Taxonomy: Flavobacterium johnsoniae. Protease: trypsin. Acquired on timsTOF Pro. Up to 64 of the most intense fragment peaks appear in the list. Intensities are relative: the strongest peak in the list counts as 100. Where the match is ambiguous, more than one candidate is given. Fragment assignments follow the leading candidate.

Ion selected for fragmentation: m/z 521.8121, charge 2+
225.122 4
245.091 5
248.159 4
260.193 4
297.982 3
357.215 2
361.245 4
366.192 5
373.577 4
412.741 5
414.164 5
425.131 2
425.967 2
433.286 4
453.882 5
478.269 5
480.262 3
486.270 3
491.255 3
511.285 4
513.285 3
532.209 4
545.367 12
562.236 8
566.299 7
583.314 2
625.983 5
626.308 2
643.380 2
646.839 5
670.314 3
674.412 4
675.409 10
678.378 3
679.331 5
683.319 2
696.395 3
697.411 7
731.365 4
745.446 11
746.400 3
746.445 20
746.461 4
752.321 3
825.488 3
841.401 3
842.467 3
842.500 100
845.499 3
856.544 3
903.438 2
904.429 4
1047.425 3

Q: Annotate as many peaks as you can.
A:
545.367	y5
674.412	y6 +E
745.446	y7 +A
842.500	y8 +P
583.314	internal PAEITA

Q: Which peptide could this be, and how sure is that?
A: SIPAEITALK (99%)

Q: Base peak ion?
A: The ion y8 accounts for m/z 842.500: the last 8 residues (PAEITALK), charge 1+.

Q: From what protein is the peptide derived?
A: PrcB C-terminal (SAMN05444388_10351, A0A1M5KFK6), residues 217 to 226.